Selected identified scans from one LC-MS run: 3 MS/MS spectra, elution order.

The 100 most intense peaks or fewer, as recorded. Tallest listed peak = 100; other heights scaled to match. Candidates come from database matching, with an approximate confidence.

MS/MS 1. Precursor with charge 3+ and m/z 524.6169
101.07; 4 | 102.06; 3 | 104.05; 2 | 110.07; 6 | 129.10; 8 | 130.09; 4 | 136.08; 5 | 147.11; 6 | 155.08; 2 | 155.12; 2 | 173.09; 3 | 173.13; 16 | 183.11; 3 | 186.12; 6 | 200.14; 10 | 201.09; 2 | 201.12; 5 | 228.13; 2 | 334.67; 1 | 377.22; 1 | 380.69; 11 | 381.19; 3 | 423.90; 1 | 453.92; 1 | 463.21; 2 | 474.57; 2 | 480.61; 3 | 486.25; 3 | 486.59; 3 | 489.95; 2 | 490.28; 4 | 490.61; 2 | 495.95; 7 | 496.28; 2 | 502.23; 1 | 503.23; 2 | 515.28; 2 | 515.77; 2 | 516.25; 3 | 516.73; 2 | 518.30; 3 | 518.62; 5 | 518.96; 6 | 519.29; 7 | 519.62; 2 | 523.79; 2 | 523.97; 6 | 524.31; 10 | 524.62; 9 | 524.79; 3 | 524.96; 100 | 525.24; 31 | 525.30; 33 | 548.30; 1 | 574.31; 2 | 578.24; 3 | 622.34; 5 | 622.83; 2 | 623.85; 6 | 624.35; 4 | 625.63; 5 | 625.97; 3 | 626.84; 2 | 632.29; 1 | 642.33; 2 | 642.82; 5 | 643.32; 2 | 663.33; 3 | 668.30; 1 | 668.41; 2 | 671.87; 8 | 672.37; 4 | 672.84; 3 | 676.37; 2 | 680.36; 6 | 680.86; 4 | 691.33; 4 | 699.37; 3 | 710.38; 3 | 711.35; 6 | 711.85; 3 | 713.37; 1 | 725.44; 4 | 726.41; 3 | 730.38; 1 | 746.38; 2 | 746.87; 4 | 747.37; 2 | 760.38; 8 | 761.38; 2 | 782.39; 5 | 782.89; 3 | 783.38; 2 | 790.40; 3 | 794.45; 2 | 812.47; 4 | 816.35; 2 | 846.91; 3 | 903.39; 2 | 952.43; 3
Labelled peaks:
* 129.10 = y1-H2O
* 130.09 = y1-NH3
* 147.11 = y1
* 200.14 = y2-H2O
* 201.12 = y2-NH3
* 380.69 = y7^2
* 381.19 = y7^2 iso1
* 518.62 = prec-H2O^3
* 518.96 = prec-H2O^3 iso1
* 519.29 = prec-H2O^3 iso2
* 524.62 = prec^3
* 548.30 = b11^2
* 663.33 = y6
* 668.41 = b6
* 713.37 = b14^2
* 725.44 = b7
* 760.38 = y7
* 794.45 = b8-H2O
* 812.47 = b8
First choice: IGRIIDGSPADRCAK 99%
Elemental formula: C65H114N22O21S; Cleavages seen: 6 of 14; Observed mass: 1570.829 Da

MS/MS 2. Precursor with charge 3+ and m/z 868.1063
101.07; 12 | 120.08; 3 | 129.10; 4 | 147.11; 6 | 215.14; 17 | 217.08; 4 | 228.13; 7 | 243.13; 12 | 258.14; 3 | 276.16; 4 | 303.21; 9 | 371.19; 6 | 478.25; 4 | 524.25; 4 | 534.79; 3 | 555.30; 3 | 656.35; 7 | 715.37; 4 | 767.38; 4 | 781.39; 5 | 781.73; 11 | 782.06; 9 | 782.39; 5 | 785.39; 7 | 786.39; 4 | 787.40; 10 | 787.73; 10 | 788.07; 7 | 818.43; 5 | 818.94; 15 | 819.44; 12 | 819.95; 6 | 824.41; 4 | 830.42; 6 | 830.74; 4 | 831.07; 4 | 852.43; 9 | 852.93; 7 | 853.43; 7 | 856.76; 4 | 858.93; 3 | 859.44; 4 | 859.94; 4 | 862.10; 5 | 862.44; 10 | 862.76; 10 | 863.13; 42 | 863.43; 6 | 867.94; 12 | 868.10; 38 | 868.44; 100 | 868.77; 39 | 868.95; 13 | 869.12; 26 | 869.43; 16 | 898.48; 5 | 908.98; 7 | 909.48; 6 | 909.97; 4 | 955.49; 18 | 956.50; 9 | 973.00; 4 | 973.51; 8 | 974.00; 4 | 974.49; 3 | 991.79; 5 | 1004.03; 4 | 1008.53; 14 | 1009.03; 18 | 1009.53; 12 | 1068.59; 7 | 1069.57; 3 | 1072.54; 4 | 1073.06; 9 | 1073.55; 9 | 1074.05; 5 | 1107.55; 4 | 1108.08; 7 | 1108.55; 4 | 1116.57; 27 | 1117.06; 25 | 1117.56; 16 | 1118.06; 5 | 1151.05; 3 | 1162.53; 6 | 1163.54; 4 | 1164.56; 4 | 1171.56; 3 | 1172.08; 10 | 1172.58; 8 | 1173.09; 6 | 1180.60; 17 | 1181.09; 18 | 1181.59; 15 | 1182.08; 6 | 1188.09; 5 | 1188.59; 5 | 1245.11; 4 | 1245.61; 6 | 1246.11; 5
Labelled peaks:
* 101.07 = immonium Q
* 120.08 = immonium F
* 129.10 = y1-H2O
* 147.11 = y1
* 215.14 = a2
* 217.08 = internal SE
* 243.13 = b2
* 303.21 = y2
* 371.19 = b3
* 478.25 = y8^2
* 534.79 = y9^2
* 555.30 = y4
* 656.35 = y5
* 767.38 = y6-H2O
* 785.39 = y6
* 786.39 = y6 iso1
* 787.40 = y21^3
* 787.73 = y21^3 iso1
* 788.07 = y21^3 iso2
* 824.41 = b15^2
* 852.43 = y15^2
* 852.93 = y15^2 iso1
* 853.43 = y15^2 iso2
* 862.10 = prec-H2O^3
* 862.44 = prec-NH3^3
* 868.10 = prec^3
* 868.44 = prec^3 iso1
* 868.77 = prec^3 iso2
* 898.48 = y7
* 908.98 = y16^2
* 909.48 = y16^2 iso1
* 955.49 = y8
* 956.50 = y8 iso1
* 973.00 = y17^2
* 974.00 = b18^2
* 1008.53 = y18^2
* 1009.03 = y18^2 iso1
* 1009.53 = y18^2 iso2
* 1068.59 = y9
* 1073.06 = y19^2
* 1073.55 = y19^2 iso1
* 1074.05 = y19^2 iso2
* 1107.55 = y20-H2O^2
* 1116.57 = y20^2
* 1117.06 = y20^2 iso1
* 1117.56 = y20^2 iso2
* 1118.06 = y20^2 iso3
* 1172.08 = y21-NH3^2
* 1172.58 = y21-NH3^2 iso1
* 1173.09 = y21-NH3^2 iso2
* 1180.60 = y21^2
* 1181.09 = y21^2 iso1
* 1181.59 = y21^2 iso2
* 1245.11 = y22^2
* 1245.61 = y22^2 iso1
* 1246.11 = y22^2 iso2
First choice: LEQSEAQLGRGSFMLGLETHDRK 99%
Elemental formula: C110H180N34O37S; Cleavages seen: 16 of 22; Species: Mus musculus; Observed mass: 2601.297 Da

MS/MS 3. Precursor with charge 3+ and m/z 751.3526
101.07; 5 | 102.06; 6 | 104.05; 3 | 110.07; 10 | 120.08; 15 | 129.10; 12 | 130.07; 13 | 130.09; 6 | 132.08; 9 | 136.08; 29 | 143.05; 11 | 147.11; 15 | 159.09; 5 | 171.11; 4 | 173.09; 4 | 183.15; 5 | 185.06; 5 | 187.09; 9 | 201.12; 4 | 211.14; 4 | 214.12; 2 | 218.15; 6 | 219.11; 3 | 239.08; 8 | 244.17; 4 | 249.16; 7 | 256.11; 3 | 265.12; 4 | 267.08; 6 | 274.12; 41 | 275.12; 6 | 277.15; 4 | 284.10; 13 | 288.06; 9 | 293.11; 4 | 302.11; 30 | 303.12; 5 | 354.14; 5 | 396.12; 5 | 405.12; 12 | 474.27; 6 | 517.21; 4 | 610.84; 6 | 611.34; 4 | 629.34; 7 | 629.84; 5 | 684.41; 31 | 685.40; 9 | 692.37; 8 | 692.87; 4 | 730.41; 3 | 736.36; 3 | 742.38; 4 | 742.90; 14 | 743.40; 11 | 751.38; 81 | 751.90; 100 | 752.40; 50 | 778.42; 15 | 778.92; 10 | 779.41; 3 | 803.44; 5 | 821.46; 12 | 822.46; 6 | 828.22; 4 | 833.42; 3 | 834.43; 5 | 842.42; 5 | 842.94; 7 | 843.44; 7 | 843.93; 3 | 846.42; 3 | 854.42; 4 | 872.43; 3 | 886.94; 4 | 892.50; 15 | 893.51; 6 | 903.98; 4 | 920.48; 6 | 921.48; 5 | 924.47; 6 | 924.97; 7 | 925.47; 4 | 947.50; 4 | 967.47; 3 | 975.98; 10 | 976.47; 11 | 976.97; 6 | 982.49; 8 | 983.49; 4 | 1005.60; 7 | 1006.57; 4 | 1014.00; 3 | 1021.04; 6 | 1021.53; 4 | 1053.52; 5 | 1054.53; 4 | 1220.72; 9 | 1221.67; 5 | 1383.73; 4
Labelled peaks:
* 101.07 = immonium Q
* 102.06 = immonium E
* 110.07 = immonium H
* 129.10 = y1-H2O
* 130.09 = y1-NH3
* 136.08 = immonium Y
* 147.11 = y1
* 159.09 = immonium W
* 173.09 = internal AT
* 183.15 = internal PI-CO
* 201.12 = y2-NH3
* 211.14 = internal PI
* 218.15 = y2
* 239.08 = internal CY-CO
* 265.12 = internal TY
* 267.08 = internal CY
* 274.12 = a2
* 275.12 = a2 iso1
* 284.10 = b2-H2O
* 293.11 = internal YE
* 302.11 = b2
* 303.12 = b2 iso1
* 396.12 = internal CYE
* 405.12 = b3
* 474.27 = y4
* 610.84 = y11^2
* 611.34 = y11^2 iso1
* 684.41 = y6
* 685.40 = y6 iso1
* 692.37 = y12^2
* 742.90 = y13^2
* 743.40 = y13^2 iso1
* 778.42 = y14^2
* 778.92 = y14^2 iso1
* 779.41 = y14^2 iso2
* 821.46 = y7
* 834.43 = y15-NH3^2
* 842.94 = y15^2
* 843.44 = y15^2 iso1
* 892.50 = y8
* 893.51 = y8 iso1
* 924.47 = y16^2
* 924.97 = y16^2 iso1
* 967.47 = y17-NH3^2
* 975.98 = y17^2
* 1005.60 = y9
* 1383.73 = y12
First choice: DWCYEATYSQLAHPIQQAK 99%
Elemental formula: C101H146N26O31S; Cleavages seen: 14 of 18; Species: Mus musculus; Observed mass: 2251.036 Da

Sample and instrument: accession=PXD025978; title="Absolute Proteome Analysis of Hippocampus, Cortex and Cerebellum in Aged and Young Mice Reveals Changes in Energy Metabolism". The sample was obtained from Mus musculus. Conditions of this sample: strain: C57BL/10J; extract: SDS lysate, MED FASP LysC and trypsin digest. Digest: trypsin. Run on Q Exactive HF, fragmented with HCD.